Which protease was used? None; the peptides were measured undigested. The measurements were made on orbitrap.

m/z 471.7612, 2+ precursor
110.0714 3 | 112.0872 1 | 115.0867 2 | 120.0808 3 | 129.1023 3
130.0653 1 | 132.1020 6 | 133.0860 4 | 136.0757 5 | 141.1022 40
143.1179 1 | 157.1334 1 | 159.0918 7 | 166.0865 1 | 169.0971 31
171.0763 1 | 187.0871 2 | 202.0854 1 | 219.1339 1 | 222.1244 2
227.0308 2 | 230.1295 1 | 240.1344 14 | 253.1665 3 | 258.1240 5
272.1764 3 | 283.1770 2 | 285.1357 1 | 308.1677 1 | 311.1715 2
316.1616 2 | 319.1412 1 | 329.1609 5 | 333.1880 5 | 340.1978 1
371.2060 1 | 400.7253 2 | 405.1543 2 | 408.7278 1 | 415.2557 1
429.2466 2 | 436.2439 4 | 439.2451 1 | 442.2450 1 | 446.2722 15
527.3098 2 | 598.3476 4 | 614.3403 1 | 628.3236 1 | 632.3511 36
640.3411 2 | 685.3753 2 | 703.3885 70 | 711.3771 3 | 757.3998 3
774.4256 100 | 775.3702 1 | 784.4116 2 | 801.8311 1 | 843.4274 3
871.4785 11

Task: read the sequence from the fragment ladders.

Precursor: m/z 471.7612; charge: 2+; neutral mass: 941.508 Da.

The y-ion series, read from the C-terminus, with a start of 19.018 (water plus a proton):
y 333.1880: +314.1702 = a gap that could be K + W
y 446.2722: +113.0842 = L/I
y 632.3511: +186.0789 = W
y 703.3885: +71.0374 = A
y 774.4256: +71.0371 = A
y 871.4785: +97.0529 = P
The last y ion falls 71.04 short of MH+, which corresponds to A

b series read N-terminus first; origin at a proton (1.007):
b2 169.0971: +168.0898 = a gap that could be A + P
b3 240.1344: +71.0373 = A
b4 311.1715: +71.0371 = A

Result: APAAWL<gap 314.1702>, incomplete where a mass is shown. L is written for L/I.

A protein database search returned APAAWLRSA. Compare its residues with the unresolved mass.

Gap 314.1702 -> RSA (314.170)
Calculated mass 941.508 Da; observed 941.508 Da.

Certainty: 99%
Assigned peaks: y(3) (333.1880), y(4) (446.2722), y(5) (632.3511), y(6) (703.3885), y(7) (774.4256), y(8) (871.4785), y(8)^2 (436.2439), b(2) (169.0971), b(3) (240.1344), b(4) (311.1715), y(3)-NH3 (316.1616), y(4)-NH3 (429.2466), y(5)-H2O (614.3403), y(5)-NH3^2 (308.1677), y(6)-H2O (685.3753), y(7)-NH3 (757.3998), b(3)-H2O (222.1244), a(2) (141.1022), a(4) (283.1770), internal-AW-CO (230.1295), internal-AW (258.1240), internal-AAW (329.1609), internal-AWL (371.2060), internal-AAWL (442.2450), internal-AWLR (527.3098), immonium R-NH3 (112.0872), immonium W (159.0918)